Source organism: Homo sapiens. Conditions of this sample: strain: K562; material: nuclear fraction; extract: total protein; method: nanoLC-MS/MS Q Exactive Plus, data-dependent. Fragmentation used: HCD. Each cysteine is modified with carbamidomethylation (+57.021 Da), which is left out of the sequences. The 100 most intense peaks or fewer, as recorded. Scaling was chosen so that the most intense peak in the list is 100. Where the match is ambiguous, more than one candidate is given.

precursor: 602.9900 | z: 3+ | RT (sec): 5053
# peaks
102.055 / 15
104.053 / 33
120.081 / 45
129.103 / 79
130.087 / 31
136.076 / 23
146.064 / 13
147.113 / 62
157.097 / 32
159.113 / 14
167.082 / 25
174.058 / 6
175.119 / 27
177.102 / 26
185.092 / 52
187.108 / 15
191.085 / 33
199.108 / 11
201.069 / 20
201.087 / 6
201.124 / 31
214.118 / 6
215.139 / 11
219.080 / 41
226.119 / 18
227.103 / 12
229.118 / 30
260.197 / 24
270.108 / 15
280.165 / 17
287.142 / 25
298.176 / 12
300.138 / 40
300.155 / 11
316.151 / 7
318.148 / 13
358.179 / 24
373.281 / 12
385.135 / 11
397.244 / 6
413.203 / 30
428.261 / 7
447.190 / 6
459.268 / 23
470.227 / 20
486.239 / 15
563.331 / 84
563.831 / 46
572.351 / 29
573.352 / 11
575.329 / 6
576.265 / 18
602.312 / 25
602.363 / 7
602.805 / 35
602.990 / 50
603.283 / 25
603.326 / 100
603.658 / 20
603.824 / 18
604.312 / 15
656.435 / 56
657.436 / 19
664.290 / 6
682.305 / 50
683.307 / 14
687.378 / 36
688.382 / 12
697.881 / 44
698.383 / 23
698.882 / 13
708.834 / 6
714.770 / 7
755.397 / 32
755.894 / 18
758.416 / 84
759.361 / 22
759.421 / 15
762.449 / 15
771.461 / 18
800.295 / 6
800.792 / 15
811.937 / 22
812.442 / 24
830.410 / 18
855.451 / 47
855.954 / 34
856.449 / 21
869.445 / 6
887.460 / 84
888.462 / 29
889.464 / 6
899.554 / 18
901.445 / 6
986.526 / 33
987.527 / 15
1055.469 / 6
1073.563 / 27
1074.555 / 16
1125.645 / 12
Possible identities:
* PSLDGPDPEKDPSVLIK | confident
Mods: none
Elemental formula: C80H131N19O28
Bonds covered: 12 of 16
From protein: Cell division cycle and apoptosis regulator protein 1 (CCAR1, Q8IX12)
Location: 506-522
Taxon: Homo sapiens
Neutral mass: 1805.948 Da
Order not shown by the fragments: P6-D7, P8-E9, P12-V14
Peak identities: 102.055 (immonium E), 129.103 (y1-H2O), 130.087 (y1-NH3), 147.113 (y1), 157.097 (a2), 167.082 (b2-H2O), 185.092 (b2), 260.197 (y2), 270.108 (internal DGP), 280.165 (b3-H2O), 298.176 (b3), 316.151 (internal SLD), 373.281 (y3), 385.135 (internal DGPD), 397.244 (internal PSVL), 413.203 (b4), 470.227 (b5), 563.331 (y10²⁺), 563.831 (y10²⁺ 13C), 576.265 (b11²⁺), 602.990 (prec³⁺), 603.326 (prec³⁺ 13C), 603.658 (prec³⁺ 13C2), 656.435 (y6), 657.436 (y6 13C), 664.290 (b7-H2O), 682.305 (b7), 683.307 (b7 13C), 697.881 (y13²⁺), 698.383 (y13²⁺ 13C), 698.882 (y13²⁺ 13C2), 708.834 (b14-H2O²⁺), 755.397 (y14²⁺), 755.894 (y14²⁺ 13C), 771.461 (y7), 811.937 (y15²⁺), 812.442 (y15²⁺ 13C), 855.451 (y16²⁺), 855.954 (y16²⁺ 13C), 856.449 (y16²⁺ 13C2), 899.554 (y8), 1125.645 (y10)